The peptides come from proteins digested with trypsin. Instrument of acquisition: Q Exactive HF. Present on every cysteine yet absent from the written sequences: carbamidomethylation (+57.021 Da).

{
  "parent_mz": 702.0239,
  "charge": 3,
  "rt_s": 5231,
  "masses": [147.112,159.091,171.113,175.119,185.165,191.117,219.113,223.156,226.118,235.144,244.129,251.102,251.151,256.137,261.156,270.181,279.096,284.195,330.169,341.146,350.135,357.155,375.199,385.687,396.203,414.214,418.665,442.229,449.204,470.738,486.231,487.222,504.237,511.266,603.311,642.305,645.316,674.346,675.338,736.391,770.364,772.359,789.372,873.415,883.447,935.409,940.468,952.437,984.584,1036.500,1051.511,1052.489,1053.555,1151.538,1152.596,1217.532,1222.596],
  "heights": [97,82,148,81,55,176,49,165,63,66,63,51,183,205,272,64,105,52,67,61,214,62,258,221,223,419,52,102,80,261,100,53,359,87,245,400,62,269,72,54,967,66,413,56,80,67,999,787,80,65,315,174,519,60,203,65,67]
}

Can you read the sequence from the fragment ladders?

The precursor sits at m/z 702.0239 with charge 3+, so the neutral mass is 2103.050 Da.

y ladder, starting at 19.018 for water plus a proton, read from the C-terminus:
y1 147.112: +128.094 = K
y2 261.156: +114.044 = N
y3 375.199: +114.043 = N
y4 504.237: +129.038 = E
y5 603.311: +99.074 = V
y6 674.346: +71.035 = A
y7 789.372: +115.026 = D
y8 952.437: +163.065 = Y
y9 1051.511: +99.074 = V
Mass difference, last y ion to MH+: 1052.55 = an unresolved gap

b series, read from the N-terminus, starting from a proton (1.007):
b2 251.151: +250.144 = a mass that would fit H + L/I
b3 414.214: +163.063 = Y
b4 511.266: +97.052 = P
b5 642.305: +131.039 = M
b6 770.364: +128.059 = Q
b7 883.447: +113.083 = L/I
b8 940.468: +57.021 = G
b9 1053.555: +113.087 = L/I

Sequence with mass gaps: (250.144 Da)YPMQLGLVYDAVENNK. L = Leu or Ile.

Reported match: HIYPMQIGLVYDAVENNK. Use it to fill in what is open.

HI weighs 250.143, for the gap of 250.144.
Calculated mass 2103.046 Da; observed 2103.050 Da.

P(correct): 0.99
Ions assigned: 147.112: y1, 261.156: y2, 375.199: y3, 504.237: y4, 603.311: y5, 674.346: y6, 789.372: y7, 952.437: y8, 1051.511: y9, 251.151: b2, 414.214: b3, 511.266: b4, 256.137: b4++, 642.305: b5, 770.364: b6, 385.687: b6++, 883.447: b7, 442.229: b7++, 940.468: b8, 470.738: b8++, 1053.555: b9, 244.129: y2-NH3, 486.231: y4-H2O, 487.222: y4-NH3, 935.409: y8-NH3, 396.203: b3-H2O, 223.156: a2, 171.113: internal IG, 251.102: internal YD-CO, 270.181: internal GLV, 279.096: internal YD, 284.195: internal IGL, 350.135: internal YDA, 449.204: internal VYDA